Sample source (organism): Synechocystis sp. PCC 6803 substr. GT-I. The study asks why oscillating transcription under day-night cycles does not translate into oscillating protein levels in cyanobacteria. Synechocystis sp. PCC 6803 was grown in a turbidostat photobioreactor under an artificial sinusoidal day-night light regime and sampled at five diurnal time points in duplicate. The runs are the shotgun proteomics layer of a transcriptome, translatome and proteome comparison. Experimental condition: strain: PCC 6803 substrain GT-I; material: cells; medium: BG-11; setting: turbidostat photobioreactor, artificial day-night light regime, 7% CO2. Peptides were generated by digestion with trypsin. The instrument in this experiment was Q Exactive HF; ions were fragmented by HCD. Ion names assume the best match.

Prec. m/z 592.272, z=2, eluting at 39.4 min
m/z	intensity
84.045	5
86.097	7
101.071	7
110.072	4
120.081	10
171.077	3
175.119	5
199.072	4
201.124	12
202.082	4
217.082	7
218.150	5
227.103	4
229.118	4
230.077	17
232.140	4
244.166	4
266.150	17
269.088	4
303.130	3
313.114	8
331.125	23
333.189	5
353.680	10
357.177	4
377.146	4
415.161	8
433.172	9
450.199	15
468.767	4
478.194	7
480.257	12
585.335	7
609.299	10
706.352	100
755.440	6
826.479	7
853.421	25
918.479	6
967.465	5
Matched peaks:
706.35 y(6)
853.42 y(7)
331.13 b(3)
230.08 N[+0.9840]N internal
450.20 a(4)
480.26 y(4)
353.68 y(6)²⁺
609.30 y(5)
120.08 imm F
313.11 b(3)-H2O
478.19 b(4)
217.08 b(2)
967.47 y(8)
84.05 imm E-H2O
175.12 y(1)
333.19 y(3)
202.08 N[+0.9840]N-CO internal
199.07 b(2)-H2O
232.14 y(2)
227.10 PE internal
377.15 N[+0.9840]NF internal
303.13 a(3)
Best hit: TN[+0.9840]NFPEFTGR, firm
Molecular formula: C52H74N14O18 | Calculated monoisotopic mass: 1182.5306 Da | Protein match: NADH-glutamate synthase small subunit (gltD, P72762) | Taxon: Synechocystis sp. | Residues the ladder does not order: T1-N2